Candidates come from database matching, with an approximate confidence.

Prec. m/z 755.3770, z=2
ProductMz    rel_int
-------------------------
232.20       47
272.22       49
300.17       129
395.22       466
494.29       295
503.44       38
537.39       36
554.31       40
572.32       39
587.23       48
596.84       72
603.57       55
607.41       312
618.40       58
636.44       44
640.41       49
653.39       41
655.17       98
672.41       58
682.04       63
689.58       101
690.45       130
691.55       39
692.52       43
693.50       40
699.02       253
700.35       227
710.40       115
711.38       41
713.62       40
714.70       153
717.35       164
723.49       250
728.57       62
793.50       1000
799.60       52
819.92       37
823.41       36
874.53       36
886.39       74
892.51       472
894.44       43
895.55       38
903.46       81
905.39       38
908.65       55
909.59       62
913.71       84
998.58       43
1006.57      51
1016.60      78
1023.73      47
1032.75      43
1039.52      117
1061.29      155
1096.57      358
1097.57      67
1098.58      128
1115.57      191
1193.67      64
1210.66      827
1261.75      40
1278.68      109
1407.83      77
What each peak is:
* 232.20 = y2
* 395.22 = y3
* 494.29 = y4
* 607.41 = y5
* 793.50 = y7
* 892.51 = y8
* 1039.52 = y9
* 1096.57 = y10
* 1210.66 = y11
* 699.02 = y12++
* 300.17 = b2
* 618.40 = b5
* 717.35 = b6
* 903.46 = b8
* 1016.60 = b9
* 1115.57 = b10
* 1278.68 = b11
* 874.53 = y8-H2O
* 1193.67 = y11-NH3
* 700.35 = b6-NH3
* 886.39 = b8-NH3
* 998.58 = b9-H2O
* 1098.58 = b10-NH3
* 1261.75 = b11-NH3
* 272.22 = a2
Sequence: IWNGM[Oxidation]VGELVYGR - 0.99
Share of listed intensity explained: 69% | Bonds covered: 10 of 12 | Precursor neutral mass: 1508.739 Da

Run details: Species in the dataset: Mus musculus and Rattus norvegicus. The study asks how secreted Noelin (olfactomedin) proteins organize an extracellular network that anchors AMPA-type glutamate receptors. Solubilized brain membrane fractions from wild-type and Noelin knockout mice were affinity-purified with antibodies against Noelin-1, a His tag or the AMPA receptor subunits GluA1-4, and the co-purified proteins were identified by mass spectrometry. Sample conditions: method: Orbitrap Elite, nanoLC-MS/MS, CID top-10, positive; genotype: wild type; treatment: affinity purification with anti-GluA1-4 antibody mix. enzyme=trypsin. Fragmentation by CID. Fragment m/z values are accurate only to about 0.5.